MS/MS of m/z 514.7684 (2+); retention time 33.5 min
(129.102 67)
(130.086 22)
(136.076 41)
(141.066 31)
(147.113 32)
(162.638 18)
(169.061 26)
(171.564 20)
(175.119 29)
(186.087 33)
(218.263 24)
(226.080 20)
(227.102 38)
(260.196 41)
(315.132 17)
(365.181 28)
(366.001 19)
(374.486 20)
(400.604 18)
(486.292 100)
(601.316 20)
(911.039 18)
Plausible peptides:
- ANEIDPELK | 99%
PTMs: none; Calculated mass: 1027.5186 Da; Mass error: +3.6 ppm; Cleavages seen: 6 of 8; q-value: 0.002; Measured neutral mass: 1027.522 Da; Order not shown by the fragments: A1-N2, P6-E7
Fragment assignments: 147.113 = y1, 260.196 = y2, 486.292 = y4, 601.316 = y5, 186.087 = b2, 315.132 = b3, 129.102 = y1-H2O, 130.086 = y1-NH3, 169.061 = b2-NH3, 227.102 = internal PE

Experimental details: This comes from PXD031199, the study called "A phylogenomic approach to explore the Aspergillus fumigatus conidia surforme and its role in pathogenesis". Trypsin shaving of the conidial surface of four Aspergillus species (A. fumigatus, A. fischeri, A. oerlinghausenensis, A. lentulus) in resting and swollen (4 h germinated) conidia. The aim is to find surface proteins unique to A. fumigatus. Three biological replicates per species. Conditions of this sample: material: conidial surface peptides (trypsin shaving); medium: potato dextrose agar. The enzyme used for digestion was trypsin. MS used: Q Exactive HF.